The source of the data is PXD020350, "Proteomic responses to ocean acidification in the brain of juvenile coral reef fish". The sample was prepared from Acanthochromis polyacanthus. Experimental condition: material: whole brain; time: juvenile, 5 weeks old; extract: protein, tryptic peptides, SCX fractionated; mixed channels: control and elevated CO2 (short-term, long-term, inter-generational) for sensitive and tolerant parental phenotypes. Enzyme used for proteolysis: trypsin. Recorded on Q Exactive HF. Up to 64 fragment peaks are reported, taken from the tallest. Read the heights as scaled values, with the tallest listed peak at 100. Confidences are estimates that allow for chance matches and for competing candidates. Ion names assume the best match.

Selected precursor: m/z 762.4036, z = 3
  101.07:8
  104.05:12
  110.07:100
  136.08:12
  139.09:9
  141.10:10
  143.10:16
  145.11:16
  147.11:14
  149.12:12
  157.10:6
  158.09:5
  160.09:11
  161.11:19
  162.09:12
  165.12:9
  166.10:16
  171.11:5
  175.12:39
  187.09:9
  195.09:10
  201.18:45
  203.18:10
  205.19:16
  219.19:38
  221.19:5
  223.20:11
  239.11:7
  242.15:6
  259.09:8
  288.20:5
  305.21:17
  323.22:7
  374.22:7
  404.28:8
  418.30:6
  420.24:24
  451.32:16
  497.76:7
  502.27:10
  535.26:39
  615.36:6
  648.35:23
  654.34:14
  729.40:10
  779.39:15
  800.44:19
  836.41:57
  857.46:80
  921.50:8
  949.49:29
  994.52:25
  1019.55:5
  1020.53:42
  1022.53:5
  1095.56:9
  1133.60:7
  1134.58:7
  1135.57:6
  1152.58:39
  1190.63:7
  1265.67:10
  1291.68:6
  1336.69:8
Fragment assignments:
mz,ion
101.07,Q immonium
104.05,M immonium
110.07,H immonium
158.09,y1-NH3
171.11,internal GL
175.12,y1
195.09,internal HG
239.11,internal TH
242.15,internal IQ
305.21,whole tag
374.22,y3
420.24,b1
497.76,y9 2+
502.27,y4
535.26,b2
615.36,y5
648.35,b3
729.40,y6
779.39,b4
800.44,y7
836.41,b5
857.46,y8
921.50,a6
949.49,b6
994.52,y9
1020.53,b7
1095.56,y10
1134.58,y11-H2O
1135.57,y11-NH3
1152.58,y11
1190.63,b9
1265.67,y12
1291.68,b10
1336.69,y13
Potential peptides:
  (+304.21)-DDLMGLAIGTHGANIQQAR - almost certain, 99%
Elemental formula: C89[13C]7H161N30[15N]O31S
Theoretical neutral mass: 2284.1901 Da
Error: -0.5 ppm
Share of listed intensity explained: 65%
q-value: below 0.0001
Organism: Acanthochromis polyacanthus
Observed mass: 2284.189 Da